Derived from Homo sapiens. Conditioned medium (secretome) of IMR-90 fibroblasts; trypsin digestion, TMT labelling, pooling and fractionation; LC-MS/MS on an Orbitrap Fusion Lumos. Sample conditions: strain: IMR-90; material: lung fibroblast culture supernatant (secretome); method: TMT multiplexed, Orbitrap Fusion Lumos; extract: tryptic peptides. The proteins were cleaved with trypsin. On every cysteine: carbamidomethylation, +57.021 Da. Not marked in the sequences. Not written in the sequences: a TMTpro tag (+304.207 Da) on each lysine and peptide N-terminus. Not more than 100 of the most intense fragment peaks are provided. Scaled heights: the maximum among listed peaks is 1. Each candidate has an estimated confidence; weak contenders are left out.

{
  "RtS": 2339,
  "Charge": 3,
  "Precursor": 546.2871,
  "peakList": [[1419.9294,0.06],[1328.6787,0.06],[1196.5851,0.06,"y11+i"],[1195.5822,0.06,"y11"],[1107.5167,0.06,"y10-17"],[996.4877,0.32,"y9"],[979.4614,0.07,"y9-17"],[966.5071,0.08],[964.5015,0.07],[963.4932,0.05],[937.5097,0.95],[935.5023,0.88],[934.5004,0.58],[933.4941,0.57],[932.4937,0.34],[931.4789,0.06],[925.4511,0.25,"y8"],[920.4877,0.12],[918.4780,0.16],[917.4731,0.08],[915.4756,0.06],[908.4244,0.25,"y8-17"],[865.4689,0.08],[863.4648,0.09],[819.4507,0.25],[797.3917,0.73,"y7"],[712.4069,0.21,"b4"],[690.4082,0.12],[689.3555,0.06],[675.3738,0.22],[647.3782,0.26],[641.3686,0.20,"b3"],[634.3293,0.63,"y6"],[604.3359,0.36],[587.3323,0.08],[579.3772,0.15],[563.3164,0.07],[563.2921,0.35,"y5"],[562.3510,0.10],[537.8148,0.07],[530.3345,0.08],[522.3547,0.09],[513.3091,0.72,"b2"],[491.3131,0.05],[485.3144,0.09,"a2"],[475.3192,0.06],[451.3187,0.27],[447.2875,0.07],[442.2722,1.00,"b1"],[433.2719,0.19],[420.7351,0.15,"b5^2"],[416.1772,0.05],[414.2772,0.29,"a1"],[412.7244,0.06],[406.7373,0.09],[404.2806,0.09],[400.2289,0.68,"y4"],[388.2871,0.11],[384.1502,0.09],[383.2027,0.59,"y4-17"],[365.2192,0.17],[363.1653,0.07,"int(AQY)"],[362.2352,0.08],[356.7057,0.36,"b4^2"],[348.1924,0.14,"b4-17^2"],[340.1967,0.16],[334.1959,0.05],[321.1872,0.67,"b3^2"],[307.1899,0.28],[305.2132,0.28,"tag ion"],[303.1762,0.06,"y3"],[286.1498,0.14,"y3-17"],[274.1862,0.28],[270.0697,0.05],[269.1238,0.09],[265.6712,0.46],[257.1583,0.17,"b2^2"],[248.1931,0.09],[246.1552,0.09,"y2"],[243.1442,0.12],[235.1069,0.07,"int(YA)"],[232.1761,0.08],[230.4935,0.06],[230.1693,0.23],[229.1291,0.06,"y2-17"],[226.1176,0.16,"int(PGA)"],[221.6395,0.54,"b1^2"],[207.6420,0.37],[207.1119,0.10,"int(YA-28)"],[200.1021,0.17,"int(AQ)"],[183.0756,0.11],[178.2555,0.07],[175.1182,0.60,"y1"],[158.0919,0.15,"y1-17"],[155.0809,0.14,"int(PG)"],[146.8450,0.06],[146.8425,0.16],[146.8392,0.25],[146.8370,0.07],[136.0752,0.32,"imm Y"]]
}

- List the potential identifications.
  HAQAQYAYPGAR
Chance of being right: 99%

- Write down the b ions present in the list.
  b1, b2, b3, b4 and b5.